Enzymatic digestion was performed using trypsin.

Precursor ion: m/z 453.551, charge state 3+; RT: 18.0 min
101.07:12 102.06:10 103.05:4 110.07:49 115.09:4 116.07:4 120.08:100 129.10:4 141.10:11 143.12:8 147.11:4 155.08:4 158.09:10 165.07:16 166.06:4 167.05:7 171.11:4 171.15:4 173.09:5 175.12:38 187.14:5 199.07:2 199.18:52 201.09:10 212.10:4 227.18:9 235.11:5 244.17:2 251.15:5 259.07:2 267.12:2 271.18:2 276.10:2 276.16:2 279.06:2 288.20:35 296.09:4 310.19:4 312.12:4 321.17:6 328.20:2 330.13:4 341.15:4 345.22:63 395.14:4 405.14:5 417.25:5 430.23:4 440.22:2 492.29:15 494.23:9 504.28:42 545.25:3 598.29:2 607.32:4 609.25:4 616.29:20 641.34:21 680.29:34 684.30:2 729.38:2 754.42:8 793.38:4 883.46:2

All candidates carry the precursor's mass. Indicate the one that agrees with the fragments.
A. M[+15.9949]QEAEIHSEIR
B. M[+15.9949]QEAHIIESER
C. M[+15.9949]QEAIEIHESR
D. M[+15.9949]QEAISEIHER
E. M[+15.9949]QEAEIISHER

Chosen: A (M[+15.9949]QEAEIHSEIR).

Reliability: confident, 99%
Assigned peaks:
175.12	y1
288.20	y2
417.25	y3
504.28	y4
641.34	y5
321.17	y5^2+
754.42	y6
883.46	y7
276.10	b2
405.14	b3
158.09	y1-17
271.18	y2-17
212.10	b2-64
259.07	b2-17
341.15	b3-64
312.12	EAE-18 internal
330.13	EAE internal
101.07	Imm-Q
102.06	Imm-E
110.07	Imm-H